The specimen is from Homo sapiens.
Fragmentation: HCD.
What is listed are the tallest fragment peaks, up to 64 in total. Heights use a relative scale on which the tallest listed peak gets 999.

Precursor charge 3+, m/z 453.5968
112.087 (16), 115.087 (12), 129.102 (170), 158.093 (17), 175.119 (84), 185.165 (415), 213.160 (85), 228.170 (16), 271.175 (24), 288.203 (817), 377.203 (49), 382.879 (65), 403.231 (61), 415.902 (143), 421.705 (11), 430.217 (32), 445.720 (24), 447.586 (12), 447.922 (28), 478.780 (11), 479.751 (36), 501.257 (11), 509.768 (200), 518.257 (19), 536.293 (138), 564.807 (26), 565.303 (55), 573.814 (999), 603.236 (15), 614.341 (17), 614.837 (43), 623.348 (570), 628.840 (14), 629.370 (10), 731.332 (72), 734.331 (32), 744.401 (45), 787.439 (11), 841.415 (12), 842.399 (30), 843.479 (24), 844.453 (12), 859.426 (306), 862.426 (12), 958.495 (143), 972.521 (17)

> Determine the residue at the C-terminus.
The residue is arginine (R).

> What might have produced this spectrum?
1) IVKKRSEDDLR: 99%

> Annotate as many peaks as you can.
imm R-NH3 112.087, y1-NH3 158.093, y1 175.119, a2 185.165, b2 213.160, internal-VK 228.170, y2-NH3 271.175, y2 288.203, y9+++ 382.879, y3 403.231, y10+++ 415.902, y7++ 445.720, precursor-NH3+++ 447.922, b8++ 478.780, y8-NH3++ 501.257, y8++ 509.768, y4 518.257, b9++ 536.293, y9-H2O++ 564.807, y9-NH3++ 565.303, y9++ 573.814, y10-H2O++ 614.341, y10-NH3++ 614.837, y10++ 623.348, y6 734.331